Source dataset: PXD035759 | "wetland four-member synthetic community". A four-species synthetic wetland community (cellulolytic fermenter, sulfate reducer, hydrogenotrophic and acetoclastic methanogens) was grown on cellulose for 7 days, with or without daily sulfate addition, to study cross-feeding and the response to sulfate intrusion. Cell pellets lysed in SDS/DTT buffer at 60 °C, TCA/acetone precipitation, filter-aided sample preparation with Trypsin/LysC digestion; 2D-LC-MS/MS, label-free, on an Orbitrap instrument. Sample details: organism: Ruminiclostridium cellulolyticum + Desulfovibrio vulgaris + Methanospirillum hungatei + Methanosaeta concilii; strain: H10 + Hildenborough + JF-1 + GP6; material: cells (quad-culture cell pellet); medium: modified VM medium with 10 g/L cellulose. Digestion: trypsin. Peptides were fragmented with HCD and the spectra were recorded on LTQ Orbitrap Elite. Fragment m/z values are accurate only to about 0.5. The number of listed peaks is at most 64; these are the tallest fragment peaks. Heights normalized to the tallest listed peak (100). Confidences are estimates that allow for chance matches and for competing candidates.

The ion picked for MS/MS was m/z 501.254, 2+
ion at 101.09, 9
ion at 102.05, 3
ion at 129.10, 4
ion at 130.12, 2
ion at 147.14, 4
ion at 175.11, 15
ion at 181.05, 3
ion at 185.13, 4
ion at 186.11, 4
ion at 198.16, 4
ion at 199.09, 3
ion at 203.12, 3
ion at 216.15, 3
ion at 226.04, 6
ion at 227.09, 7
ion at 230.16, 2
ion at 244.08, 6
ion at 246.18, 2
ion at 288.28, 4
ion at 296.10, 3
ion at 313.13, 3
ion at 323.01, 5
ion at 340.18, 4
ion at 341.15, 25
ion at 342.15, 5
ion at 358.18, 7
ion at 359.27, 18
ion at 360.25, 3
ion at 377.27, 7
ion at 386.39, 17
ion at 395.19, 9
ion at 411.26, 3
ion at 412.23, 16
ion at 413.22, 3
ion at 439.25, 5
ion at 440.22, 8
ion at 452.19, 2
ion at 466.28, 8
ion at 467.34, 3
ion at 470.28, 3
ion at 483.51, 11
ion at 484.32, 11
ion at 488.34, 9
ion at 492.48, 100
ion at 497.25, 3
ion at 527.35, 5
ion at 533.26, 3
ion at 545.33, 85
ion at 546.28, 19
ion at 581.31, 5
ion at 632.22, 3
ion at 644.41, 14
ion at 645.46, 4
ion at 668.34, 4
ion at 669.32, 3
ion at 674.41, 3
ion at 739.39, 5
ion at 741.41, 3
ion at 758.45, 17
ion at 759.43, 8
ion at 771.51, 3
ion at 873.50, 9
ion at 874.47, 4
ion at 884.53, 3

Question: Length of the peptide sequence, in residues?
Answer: 9 residues long.

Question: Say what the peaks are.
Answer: prec-H2O^2 492.48, y5 545.33, b3-NH3 341.15, y5 M+1 546.28, y3 359.27, y7 758.45, y1 175.11, y6 644.41, y8 873.50, y4 488.34, a1 101.09, y7 M+1 759.43, b4-NH3 440.22, b2-NH3 227.09, b3 358.18, b2 244.08, b2-H2O 226.04, b4-H2O 439.25, y5-H2O 527.35, b3-H2O 340.18, y8 M+1 874.47, y6 M+1 645.46, y2 288.28, y7-NH3 741.41, y4-H2O 470.28, b5-NH3 497.25, y3 M+1 360.25, a2 216.15

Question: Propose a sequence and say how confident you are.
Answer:
#1 QDNVGEAIR (99%)